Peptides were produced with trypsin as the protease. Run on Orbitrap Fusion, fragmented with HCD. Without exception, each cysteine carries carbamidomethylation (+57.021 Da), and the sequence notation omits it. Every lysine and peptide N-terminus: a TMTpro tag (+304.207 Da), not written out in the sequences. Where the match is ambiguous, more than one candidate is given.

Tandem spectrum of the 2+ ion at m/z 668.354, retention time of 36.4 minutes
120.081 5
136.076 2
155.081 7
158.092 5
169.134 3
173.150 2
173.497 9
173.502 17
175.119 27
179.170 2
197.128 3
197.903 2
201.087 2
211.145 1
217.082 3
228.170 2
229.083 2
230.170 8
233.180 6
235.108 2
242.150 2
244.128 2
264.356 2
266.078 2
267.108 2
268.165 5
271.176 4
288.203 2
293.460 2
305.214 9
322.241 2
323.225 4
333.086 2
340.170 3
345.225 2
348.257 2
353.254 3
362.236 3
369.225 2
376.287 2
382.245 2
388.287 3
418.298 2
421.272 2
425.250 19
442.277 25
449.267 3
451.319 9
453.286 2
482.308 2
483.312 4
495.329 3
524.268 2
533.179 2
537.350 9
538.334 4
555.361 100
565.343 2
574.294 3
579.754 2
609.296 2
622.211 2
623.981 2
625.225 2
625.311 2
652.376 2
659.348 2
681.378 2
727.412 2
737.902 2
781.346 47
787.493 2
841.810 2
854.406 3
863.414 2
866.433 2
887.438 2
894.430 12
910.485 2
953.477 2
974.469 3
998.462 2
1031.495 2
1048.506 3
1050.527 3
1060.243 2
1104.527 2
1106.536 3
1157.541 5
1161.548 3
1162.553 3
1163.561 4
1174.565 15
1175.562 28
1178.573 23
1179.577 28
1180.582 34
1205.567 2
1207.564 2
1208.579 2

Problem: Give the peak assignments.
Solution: 175.119 = y1, 288.203 = y2, 345.225 = y3, 442.277 = y4, 555.361 = y5, 727.412 = y7, 887.438 = y8, 974.469 = y9, 362.236 = b1, 449.267 = b2, 609.296 = b3, 781.346 = b5, 894.430 = b6, 1048.506 = b8, 158.092 = y1-NH3, 271.176 = y2-NH3, 425.250 = y4-NH3, 538.334 = y5-NH3, 652.376 = y6-H2O, 421.272 = a2, 866.433 = a6, 659.348 = prec-H2O 2+, 155.081 = internal PG, 211.145 = internal LP, 268.165 = internal LPG, 333.086 = internal CGD, 305.214 = tag ion

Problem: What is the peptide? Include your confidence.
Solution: GSCGDLPGLR (0.99)

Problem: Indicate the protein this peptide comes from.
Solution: Mitogen-activated protein kinase kinase kinase 12 (Map3k12, Q63796), residues 587 to 596.

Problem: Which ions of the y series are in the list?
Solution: y1, y2, y3, y4, y5, y7, y8 and y9.

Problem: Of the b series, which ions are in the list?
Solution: b1, b2, b3, b5, b6 and b8.